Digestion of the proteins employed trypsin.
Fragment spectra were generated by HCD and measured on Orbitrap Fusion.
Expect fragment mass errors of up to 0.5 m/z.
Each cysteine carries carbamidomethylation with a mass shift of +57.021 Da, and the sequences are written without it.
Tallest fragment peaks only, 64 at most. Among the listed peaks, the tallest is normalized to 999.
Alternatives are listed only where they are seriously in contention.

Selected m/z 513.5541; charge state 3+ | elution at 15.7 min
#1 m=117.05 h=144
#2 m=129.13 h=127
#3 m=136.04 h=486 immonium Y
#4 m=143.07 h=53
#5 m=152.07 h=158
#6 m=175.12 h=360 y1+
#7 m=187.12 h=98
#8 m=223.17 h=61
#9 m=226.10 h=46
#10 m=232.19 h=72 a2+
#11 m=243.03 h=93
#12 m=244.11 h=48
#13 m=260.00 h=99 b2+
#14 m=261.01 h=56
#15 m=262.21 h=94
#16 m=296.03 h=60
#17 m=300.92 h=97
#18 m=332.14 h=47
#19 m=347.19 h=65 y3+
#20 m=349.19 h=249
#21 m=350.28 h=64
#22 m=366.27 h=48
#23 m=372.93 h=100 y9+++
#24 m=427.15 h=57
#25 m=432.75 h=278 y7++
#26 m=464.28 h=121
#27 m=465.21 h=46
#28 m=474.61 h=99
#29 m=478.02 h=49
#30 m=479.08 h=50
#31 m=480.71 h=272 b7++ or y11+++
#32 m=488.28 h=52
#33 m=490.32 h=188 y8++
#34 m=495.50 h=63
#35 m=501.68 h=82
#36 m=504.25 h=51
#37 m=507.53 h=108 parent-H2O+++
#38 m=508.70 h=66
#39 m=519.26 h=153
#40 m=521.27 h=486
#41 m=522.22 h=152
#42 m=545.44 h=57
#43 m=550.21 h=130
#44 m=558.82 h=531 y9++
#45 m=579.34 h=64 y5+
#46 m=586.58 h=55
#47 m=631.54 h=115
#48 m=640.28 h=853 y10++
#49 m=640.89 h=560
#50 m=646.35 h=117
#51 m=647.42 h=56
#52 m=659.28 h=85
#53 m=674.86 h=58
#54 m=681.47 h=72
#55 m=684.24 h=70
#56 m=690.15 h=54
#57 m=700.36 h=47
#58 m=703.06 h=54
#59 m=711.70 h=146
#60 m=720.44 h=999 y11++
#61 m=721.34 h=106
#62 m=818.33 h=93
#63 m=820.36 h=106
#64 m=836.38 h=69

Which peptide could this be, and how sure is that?
VCYHDRETMGDR
Match confidence: 99%
Also possible: none found

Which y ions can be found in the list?
y1, y3, y5, y7, y8, y9, y10 and y11.

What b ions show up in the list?
b2.